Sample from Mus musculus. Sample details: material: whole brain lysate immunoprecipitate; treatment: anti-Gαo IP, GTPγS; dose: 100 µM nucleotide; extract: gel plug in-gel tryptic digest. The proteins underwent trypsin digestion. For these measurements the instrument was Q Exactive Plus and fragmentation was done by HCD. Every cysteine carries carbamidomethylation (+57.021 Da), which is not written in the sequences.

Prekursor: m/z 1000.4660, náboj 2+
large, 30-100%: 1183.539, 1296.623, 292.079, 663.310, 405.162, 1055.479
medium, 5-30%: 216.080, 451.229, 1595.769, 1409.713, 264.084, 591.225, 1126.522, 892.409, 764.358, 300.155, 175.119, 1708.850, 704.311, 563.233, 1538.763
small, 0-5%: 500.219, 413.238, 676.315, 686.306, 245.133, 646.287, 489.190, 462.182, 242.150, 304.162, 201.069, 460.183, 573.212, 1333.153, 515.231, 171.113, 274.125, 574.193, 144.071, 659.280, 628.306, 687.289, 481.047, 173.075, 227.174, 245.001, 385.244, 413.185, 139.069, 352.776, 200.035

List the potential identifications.
CMLGEILGAYQTPDFER
Probability: 0.99

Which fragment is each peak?
175.12 y1+
304.16 y2+
451.23 y3+
663.31 y5+
764.36 y6+
892.41 y7+
1055.48 y8+
1126.52 y9+
1183.54 y10+
1296.62 y11+
1409.71 y12+
1595.77 y14+
1708.85 y15+
292.08 b2+
405.16 b3+
462.18 b4+
591.23 b5+
704.31 b6+
646.29 y5-NH3+
573.21 b5-H2O+
686.31 b6-H2O+
264.08 a2+
563.23 a5+
676.32 a6+
171.11 int LG
227.17 int IL
242.15 int LGA
245.13 int ML
300.16 int LGE
413.24 int LGEI